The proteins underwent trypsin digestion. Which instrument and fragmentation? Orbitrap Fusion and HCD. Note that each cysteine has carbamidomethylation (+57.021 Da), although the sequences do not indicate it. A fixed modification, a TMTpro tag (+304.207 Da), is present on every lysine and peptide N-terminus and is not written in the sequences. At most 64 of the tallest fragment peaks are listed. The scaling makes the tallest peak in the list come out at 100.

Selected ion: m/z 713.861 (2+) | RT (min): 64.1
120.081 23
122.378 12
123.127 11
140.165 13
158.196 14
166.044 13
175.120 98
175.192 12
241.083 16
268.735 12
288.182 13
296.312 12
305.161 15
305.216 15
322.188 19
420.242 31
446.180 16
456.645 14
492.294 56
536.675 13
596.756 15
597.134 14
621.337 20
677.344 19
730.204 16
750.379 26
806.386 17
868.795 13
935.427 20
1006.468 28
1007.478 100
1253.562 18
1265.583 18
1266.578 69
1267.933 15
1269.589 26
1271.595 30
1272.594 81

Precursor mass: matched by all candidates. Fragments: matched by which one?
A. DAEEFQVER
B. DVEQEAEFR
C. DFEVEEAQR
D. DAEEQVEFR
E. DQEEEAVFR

Option E. Matching the b and y ions to the spectrum gives 3 for A, 4 for B, 3 for C, 4 for D and 11 for E.

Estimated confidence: near certain
Peak labels: 120.081 is imm(F) | 175.120 is y1 | 305.161 is y2-NH3 | 305.216 is intact tag | 322.188 is y2 | 420.242 is b1 | 492.294 is y4 | 621.337 is y5 | 677.344 is b3 | 750.379 is y6 | 806.386 is b4 | 935.427 is b5 | 1006.468 is b6 | 1007.478 is y8